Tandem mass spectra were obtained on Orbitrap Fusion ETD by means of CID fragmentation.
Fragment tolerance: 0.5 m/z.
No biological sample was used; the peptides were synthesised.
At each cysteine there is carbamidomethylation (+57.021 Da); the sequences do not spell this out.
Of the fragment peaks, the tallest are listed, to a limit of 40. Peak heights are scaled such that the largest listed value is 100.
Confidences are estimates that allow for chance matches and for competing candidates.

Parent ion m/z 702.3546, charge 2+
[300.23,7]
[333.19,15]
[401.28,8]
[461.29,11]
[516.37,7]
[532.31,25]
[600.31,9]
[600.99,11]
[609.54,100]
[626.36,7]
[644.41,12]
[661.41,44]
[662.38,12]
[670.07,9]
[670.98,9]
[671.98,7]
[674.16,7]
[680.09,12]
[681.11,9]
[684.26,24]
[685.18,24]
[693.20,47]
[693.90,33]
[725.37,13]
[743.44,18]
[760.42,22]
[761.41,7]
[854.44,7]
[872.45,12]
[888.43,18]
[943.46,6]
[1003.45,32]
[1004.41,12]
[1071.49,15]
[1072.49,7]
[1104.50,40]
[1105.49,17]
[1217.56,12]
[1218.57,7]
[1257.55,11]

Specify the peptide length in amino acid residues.
Peptide length = 13 residues.

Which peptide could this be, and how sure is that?
SVLTDQVEAQGEK
Match confidence: 0.99

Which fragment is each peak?
y(11)++	609.54
p-H2O++	693.20
y(6)+	661.41
y(10)+	1104.50
y(9)+	1003.45
y(5)+	532.31
y(7)+	760.42
b(7)+	743.44
y(8)+	888.43
y(10)+ M+1	1105.49
y(3)+	333.19
b(10)+	1071.49
b(7)-H2O+	725.37
y(11)+	1217.56
b(6)+	644.41
y(6)+ M+1	662.38
b(8)+	872.45
y(9)+ M+1	1004.41
y(4)+	461.29
b(12)+	1257.55
y(11)-H2O++	600.31
b(4)+	401.28
y(7)+ M+1	761.41
b(10)+ M+1	1072.49
b(6)-H2O+	626.36
b(3)+	300.23
b(8)-H2O+	854.44
y(11)+ M+1	1218.57
b(5)+	516.37
b(9)+	943.46

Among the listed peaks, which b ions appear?
b3, b4, b5, b6, b7, b8, b9, b10 and b12.

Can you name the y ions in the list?
y3, y4, y5, y6, y7, y8, y9, y10 and y11.

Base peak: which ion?
The identity of the m/z 609.54 peak is y(11)++: the last 11 residues (LTDQVEAQGEK), charge 2+.